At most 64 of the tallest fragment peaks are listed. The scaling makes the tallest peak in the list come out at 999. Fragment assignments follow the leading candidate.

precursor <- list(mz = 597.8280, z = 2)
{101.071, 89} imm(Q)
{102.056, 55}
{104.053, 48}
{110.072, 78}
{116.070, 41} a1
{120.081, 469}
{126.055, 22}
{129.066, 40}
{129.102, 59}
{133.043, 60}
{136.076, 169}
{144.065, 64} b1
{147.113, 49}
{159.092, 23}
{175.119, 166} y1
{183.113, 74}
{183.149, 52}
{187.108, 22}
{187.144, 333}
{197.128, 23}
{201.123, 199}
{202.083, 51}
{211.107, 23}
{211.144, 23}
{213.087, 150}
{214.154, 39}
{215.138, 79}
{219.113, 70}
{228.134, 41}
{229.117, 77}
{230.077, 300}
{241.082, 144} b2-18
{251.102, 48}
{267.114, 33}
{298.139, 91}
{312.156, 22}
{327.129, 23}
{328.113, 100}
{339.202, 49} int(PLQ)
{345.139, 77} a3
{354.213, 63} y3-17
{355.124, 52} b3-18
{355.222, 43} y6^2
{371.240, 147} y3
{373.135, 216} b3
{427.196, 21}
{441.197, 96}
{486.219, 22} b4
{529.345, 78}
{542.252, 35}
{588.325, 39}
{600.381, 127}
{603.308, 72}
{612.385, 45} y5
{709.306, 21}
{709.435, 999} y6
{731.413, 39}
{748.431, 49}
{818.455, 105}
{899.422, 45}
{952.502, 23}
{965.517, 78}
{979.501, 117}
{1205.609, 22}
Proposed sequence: [+42.0106]-TDNIPLQPVR (secure)
Modifications: acetylation on the N-terminus
Formula: C52H87N15O17
Calculated mass: 1193.6404 Da
Precursor error: +0.8 ppm
Intensity explained: 36%
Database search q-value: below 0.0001
Measured neutral mass: 1193.641 Da
Order not fixed by the main ion series: D2-N3, L6-Q7, P8-V9

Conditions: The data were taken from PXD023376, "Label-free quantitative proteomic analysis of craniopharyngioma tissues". Biological source: Homo sapiens. Conditions of this sample: material: tumor tissue; clinical group: adamantinomatous craniopharyngioma. Peptides were generated by digestion with trypsin. Precursors were fragmented using HCD; instrument: Q Exactive Plus.